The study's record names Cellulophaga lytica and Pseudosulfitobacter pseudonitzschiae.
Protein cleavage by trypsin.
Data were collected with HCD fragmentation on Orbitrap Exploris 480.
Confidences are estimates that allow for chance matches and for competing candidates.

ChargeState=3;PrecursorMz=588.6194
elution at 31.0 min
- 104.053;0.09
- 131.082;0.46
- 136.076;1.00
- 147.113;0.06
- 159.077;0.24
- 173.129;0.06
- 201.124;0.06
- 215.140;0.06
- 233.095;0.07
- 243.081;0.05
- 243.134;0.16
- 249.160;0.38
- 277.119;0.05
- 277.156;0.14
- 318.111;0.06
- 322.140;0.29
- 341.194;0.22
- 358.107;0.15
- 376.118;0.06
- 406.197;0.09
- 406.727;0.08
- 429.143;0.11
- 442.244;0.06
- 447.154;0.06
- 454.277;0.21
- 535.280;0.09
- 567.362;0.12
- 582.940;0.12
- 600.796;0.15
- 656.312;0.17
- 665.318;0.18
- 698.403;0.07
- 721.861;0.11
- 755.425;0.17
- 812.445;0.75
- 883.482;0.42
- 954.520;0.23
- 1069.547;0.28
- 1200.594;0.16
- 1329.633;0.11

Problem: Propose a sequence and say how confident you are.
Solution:
1. SAYIEMDAAGGMIIGHK, 99%

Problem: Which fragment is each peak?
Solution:
| m/z | ion |
|---|---|
| 136.076 | imm(Y) |
| 812.445 | y8 |
| 131.082 | a2 |
| 883.482 | y9 |
| 249.160 | internal YI-CO |
| 322.140 | b3 |
| 1069.547 | y11 |
| 159.077 | b2 |
| 954.520 | y10 |
| 341.194 | y3 |
| 454.277 | y4 |
| 665.318 | y13^2 |
| 656.312 | y13-H2O^2 |
| 755.425 | y7 |
| 1200.594 | y12 |
| 243.134 | internal IE |
| 600.796 | y12^2 |
| 358.107 | internal EMD-H2O |
| 277.156 | internal YI |
| 567.362 | y5 |
| 582.940 | parent-NH3^3 |
| 1329.633 | y13 |
| 721.861 | y14^2 |
| 406.197 | internal YIE |
| 535.280 | y11^2 |
| 104.053 | imm(M) |
| 406.727 | y8^2 |
| 698.403 | y6 |
| 215.140 | internal IE-CO |
| 376.118 | internal EMD |
| 318.111 | internal MDA |
| 442.244 | y9^2 |
| 447.154 | internal EMDA |
| 147.113 | y1 |

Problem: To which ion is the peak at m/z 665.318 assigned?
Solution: What appears at m/z 665.318 is y13^2, namely the last 13 residues (EMDAAGGMIIGHK), charge 2+.

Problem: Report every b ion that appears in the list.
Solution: b2 and b3.

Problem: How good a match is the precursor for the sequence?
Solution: theoretical_mz=588.6200; error=-1.1 ppm.

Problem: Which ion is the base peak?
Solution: At m/z 136.076 the ion is imm(Y), which denotes the immonium ion of tyrosine.